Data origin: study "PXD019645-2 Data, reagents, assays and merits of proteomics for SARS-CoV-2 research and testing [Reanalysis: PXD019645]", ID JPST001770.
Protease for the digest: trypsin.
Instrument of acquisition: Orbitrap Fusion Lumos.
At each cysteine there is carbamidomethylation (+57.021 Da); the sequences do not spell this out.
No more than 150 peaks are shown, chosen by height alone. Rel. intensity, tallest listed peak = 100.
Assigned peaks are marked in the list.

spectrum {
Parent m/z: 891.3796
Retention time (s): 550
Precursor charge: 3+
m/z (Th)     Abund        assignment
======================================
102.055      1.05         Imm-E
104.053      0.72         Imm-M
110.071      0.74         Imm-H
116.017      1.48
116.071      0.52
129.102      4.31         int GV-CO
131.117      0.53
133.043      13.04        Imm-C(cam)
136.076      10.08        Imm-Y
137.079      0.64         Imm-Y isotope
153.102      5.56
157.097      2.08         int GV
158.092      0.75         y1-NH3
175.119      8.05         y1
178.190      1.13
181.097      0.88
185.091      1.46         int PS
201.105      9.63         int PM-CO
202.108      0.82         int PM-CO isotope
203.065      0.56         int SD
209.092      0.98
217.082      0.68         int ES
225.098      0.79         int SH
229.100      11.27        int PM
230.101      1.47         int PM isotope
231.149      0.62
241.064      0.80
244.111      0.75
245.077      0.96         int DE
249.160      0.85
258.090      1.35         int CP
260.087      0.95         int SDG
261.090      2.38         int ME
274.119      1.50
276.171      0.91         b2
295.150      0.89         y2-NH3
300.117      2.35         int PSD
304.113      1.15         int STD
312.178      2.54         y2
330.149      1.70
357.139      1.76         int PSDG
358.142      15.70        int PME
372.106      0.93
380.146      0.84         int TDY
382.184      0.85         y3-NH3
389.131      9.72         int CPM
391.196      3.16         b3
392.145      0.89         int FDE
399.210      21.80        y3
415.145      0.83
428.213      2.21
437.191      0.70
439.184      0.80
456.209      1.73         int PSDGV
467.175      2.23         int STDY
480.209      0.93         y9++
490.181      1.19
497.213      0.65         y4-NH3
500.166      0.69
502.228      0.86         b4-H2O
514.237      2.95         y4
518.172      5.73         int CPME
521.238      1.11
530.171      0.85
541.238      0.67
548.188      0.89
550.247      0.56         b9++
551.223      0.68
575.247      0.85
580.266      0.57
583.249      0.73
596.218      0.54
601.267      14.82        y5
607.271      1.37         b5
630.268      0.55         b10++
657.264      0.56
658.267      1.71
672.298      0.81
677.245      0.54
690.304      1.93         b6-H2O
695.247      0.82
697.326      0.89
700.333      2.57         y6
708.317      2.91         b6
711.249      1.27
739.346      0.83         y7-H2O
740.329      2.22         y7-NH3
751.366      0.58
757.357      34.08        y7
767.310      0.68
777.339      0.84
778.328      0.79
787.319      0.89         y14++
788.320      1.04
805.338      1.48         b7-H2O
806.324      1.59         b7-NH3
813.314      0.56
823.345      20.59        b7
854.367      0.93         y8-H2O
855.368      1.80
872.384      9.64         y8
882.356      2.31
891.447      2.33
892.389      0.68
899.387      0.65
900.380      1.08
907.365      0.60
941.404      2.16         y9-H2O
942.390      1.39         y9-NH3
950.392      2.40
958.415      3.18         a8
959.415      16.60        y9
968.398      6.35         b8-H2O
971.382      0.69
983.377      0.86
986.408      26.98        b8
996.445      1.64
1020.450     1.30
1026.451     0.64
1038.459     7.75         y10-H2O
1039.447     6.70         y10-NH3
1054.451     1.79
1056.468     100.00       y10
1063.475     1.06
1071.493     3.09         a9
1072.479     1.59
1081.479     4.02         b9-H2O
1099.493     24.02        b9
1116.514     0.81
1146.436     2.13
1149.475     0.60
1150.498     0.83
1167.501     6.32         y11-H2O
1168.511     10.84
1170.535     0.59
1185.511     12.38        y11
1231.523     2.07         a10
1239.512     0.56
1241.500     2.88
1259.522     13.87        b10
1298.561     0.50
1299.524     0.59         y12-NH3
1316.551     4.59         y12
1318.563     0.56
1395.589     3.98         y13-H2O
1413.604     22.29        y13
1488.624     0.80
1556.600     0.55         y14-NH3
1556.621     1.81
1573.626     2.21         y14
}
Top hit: KFDESTDYICPMEPSDGVSDSHR [99%]
Modified residues: only the fixed ones
Calculated monoisotopic mass: 2671.1166 Da
Precursor error: +0.1 ppm
Explained intensity: 86%
Bond coverage: 20 of 22
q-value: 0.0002
Precursor neutral mass: 2671.117 Da
Stretches of unproven order: K1-F2, E4-S5